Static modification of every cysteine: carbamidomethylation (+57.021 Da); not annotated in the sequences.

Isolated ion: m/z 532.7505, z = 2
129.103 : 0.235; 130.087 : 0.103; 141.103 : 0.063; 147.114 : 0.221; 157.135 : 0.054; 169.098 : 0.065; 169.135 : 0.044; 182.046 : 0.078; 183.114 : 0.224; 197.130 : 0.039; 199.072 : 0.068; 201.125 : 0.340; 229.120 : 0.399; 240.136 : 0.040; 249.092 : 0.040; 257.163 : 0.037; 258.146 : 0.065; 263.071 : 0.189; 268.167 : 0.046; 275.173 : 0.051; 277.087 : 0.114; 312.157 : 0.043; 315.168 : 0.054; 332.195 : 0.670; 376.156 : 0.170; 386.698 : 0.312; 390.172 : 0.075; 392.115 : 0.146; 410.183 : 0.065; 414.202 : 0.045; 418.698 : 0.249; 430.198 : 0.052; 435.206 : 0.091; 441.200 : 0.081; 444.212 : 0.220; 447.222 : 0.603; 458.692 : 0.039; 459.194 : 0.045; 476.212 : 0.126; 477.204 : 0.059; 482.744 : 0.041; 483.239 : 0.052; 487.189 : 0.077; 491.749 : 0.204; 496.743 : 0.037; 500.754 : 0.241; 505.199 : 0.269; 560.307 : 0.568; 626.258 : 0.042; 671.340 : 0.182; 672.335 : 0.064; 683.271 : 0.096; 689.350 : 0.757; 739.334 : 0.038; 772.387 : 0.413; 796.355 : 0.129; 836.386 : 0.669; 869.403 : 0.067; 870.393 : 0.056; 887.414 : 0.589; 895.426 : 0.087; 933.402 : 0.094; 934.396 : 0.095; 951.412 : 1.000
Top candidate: LDM(ox)EIDGQK, probability 99%
Modified residues: oxidation on M3
Chemical formula: C43H73N11O18S
Calculated monoisotopic mass: 1063.4856 Da
Error: +0.8 ppm
Bonds covered: 8 of 8
Protein match: SWI/SNF-related matrix-associated actin-dependent regulator of chromatin subfamily B member 1 (SMARCB1, Q12824)
Taxon: Homo sapiens
Observed mass: 1063.486 Da
Order not fixed by the main ion series: none
Ions assigned: 951.412: y8; 689.350: y6; 332.195: y3; 836.386: y7; 447.222: y4; 887.414: y8-64; 560.307: y5; 772.387: y7-64; 229.120: b2; 201.125: a2; 386.698: y7-64(2+); 505.199: b4; 418.698: y7(2+); 500.754: precursor-64(2+); 129.103: y1-18; 147.114: y1; 444.212: y8-64(2+); 263.071: internal DM(ox); 671.340: y6-18; 376.156: b3; 392.115: internal DM(ox)E; 476.212: y8(2+); 277.087: internal M(ox)E; 130.087: y1-17; 934.396: y8-17; 933.402: y8-18; 441.200: b4-64; 487.189: b4-18; 390.172: internal M(ox)EI; 410.183: y7-17(2+); 258.146: y2-17; 477.204: a4; 315.168: y3-17; 430.198: y4-17; 275.173: y2; 414.202: internal IDGQ; 312.157: b3-64; 249.092: internal M(ox)E-28; 257.163: y2-18

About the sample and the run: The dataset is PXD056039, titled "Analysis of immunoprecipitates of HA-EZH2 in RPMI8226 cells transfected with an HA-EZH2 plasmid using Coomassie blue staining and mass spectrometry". The sample material stems from Homo sapiens. The sample: strain: RPMI8226; material: myeloma cell line immunoprecipitate; genotype: transfected with HA-EZH2 plasmid; treatment: anti-HA immunoprecipitation (bait HA-EZH2); extract: anti-HA immunoprecipitate, SDS-PAGE gel band, trypsin digest. Proteolysis: trypsin. Setup: LTQ Orbitrap, HCD.